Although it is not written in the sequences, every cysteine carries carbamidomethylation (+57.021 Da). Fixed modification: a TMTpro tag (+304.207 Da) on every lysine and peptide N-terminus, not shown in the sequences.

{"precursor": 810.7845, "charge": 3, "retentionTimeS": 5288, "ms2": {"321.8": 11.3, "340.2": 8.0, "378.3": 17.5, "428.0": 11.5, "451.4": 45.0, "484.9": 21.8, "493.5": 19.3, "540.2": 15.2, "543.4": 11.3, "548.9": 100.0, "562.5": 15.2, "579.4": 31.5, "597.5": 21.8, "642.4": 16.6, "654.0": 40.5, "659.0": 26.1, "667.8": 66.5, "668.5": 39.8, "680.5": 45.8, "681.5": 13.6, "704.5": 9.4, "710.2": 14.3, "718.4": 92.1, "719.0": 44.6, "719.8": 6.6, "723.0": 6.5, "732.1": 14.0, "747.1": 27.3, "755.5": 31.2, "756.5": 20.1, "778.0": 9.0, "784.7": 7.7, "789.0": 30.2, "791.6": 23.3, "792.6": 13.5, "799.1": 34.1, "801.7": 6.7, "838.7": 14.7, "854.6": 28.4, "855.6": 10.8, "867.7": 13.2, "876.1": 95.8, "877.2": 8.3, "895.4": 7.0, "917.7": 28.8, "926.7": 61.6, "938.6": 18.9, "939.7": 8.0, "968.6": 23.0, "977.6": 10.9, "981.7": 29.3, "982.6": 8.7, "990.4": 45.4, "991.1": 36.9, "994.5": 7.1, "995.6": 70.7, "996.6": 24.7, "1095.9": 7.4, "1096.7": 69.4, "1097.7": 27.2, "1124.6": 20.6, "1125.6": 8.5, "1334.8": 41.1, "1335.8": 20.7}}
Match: THVIVNQPLEGEETQK, almost certain
Formula: C94[13C]14H178N24[15N]4O34 | Calculated mass: 2429.3411 Da | Intensity explained: 81% | Cleavages seen: 13 of 15 | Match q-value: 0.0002 | From protein: Very large A-kinase anchor protein (CRYBG3, Q68DQ2) | Residues: 2949-2964 | Organism: Homo sapiens
Fragment matches: b3(2+) (321.8), a1 or b4(2+) (378.3), b5(2+) (428.0), y1 (451.4), b6(2+) (484.9), b2 (543.4), b7(2+) (548.9), y2 (579.4), b8(2+) (597.5), b3 (642.4), b9(2+) (654.0), y9-H2O(2+) (659.0), y9(2+) (667.8), y3 (680.5), y3 iso1 (681.5), b10(2+) (718.4), y10-H2O(2+) (723.0), y10(2+) (732.1), b11(2+) (747.1), b4 (755.5), y11(2+) (789.0), y4-H2O (791.6), y4-H2O iso1 (792.6), y12(2+) (838.7), b5 (854.6), b5 iso1 (855.6), b13(2+) (876.1), y13(2+) (895.4), b14-H2O(2+) (917.7), b14(2+) (926.7), y5 (938.6), y5 iso1 (939.7), b6 (968.6), y6-H2O (977.6), b15-H2O(2+) (981.7), b15(2+) (990.4), y6 (995.6), y6 iso1 (996.6), b7 (1096.7), b7 iso1 (1097.7), y7 (1124.6), y7 iso1 (1125.6), y9 (1334.8), y9 iso1 (1335.8)

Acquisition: The sample was taken from Homo sapiens. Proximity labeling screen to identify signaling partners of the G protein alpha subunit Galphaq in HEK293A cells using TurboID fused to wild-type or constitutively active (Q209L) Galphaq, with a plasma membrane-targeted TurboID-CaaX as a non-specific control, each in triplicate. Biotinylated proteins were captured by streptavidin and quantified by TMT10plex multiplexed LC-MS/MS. Biotin labeling (500 µM, 1 h), streptavidin pulldown, on-bead trypsin digestion, TMT10plex labeling, high-pH reversed-phase fractionation into 8 fractions; nano-LC C18 on Orbitrap Fusion with multinotch SPS-MS3; Proteome Discoverer 2.4. Recorded for this sample: strain: HEK293A; material: cells; extract: streptavidin pulldown of biotinylated proteins; multiplexed conditions: Galphaq(Q209L)-TurboID, Galphaq(wild type)-TurboID, TurboID-CaaX control. For digestion, trypsin was used. Tandem mass spectra were obtained on Orbitrap Fusion by means of CID fragmentation. MS2 resolution: low (0.5 m/z tolerance).